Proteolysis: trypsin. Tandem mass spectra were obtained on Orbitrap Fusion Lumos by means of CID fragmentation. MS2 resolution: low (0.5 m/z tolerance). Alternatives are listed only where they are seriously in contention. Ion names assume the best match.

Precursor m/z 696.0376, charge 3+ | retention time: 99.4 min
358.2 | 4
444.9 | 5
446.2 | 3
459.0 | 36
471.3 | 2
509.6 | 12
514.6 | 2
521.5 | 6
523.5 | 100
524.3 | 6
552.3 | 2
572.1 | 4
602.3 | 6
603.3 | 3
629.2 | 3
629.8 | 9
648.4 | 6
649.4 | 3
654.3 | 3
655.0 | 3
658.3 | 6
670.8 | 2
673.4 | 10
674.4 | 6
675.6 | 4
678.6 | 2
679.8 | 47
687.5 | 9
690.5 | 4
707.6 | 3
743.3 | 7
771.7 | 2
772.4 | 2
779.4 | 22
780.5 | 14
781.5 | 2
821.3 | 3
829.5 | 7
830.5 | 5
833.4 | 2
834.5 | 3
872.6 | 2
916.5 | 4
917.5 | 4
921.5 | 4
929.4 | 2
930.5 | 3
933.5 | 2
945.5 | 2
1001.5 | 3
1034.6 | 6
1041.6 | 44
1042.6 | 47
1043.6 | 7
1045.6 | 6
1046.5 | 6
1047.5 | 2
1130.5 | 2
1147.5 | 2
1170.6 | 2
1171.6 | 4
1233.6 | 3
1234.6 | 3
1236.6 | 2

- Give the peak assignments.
  523.5 → b7++
1041.6 → y11+
459.0 → b6++
779.4 → b5+
780.5 → b5+ isotope
673.4 → y7+
829.5 → y9+
602.3 → y6+
648.4 → b4+
1045.6 → b7+
916.5 → b6+
603.3 → y6+ isotope
649.4 → b4+ isotope
654.3 → y13++
446.2 → y4+
772.4 → y8+
1170.6 → y12+

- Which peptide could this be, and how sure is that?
  - (+229.16)-LYAAMHEPDGVAGVSAIR | 99%

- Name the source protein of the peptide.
  Serine/threonine-protein kinase ATR (ATR, Q13535), residues 1679 to 1696.

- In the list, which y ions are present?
  y4, y6, y7, y8, y9, y11, y12 and y13.

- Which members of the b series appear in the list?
  b4, b5, b6 and b7.

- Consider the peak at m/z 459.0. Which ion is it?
  Peak at m/z 459.0, assigned b6++: the first 6 residues (LYAAMH), charge 2+.